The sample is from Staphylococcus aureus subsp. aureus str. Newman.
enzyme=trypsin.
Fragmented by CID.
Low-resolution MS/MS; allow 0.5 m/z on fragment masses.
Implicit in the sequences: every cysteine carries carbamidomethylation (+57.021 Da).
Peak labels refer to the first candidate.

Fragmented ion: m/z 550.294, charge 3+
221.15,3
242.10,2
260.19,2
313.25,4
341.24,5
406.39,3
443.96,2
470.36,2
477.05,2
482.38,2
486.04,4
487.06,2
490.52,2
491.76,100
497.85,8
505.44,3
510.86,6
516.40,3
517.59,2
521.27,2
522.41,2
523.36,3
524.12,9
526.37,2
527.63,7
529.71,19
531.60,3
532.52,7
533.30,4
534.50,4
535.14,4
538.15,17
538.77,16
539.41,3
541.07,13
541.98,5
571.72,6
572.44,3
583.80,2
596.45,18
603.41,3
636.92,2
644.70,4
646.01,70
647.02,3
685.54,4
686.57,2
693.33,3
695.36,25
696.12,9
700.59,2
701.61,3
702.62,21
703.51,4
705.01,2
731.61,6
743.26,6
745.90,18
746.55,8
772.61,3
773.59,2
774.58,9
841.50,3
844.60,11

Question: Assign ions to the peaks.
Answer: 260.19 [b3] | 491.76 [y14-H2O^3] | 497.85 [y14^3] | 529.71 [y10-H2O^2] | 538.77 [y10^2] | 539.41 [y5] | 596.45 [y6 or y11^2] | 646.01 [y12^2] | 695.36 [y13^2] | 702.62 [b14^2] | 745.90 [y14^2] | 774.58 [y15^2]

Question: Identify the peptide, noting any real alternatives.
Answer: TGTVVDLTHEGHGVVK - near certain, 99%

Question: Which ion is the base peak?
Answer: The identity of the m/z 491.76 peak is y14-H2O^3: the last 14 residues (TVVDLTHEGHGVVK), charge 3+ after loss of water.

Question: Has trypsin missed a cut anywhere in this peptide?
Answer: None.